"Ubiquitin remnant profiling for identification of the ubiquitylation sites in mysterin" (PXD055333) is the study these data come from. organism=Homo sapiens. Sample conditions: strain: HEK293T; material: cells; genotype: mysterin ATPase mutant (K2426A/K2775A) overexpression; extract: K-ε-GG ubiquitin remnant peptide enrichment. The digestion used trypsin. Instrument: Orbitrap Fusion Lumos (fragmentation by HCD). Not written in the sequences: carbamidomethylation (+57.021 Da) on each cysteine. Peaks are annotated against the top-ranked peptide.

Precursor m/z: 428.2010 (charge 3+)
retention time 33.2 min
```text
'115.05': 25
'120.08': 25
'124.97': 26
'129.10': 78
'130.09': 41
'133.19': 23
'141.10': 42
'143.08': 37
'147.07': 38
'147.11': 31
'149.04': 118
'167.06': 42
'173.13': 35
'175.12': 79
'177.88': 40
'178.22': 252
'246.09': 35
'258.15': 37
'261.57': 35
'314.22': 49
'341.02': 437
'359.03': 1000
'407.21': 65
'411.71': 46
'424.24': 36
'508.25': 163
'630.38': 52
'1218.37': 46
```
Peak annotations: {"175.12": "y(1) +R", "407.21": "y(3) +TM", "508.25": "y(4) +T", "246.09": "b(2) +MN"}
Putative peptide: MNTGEK[+114.0429]TTMR, probability 90%
Molecular formula: C49H87N17O19S2
Order not fixed by the main ion series: M1-N2, T3-K6, T8-M9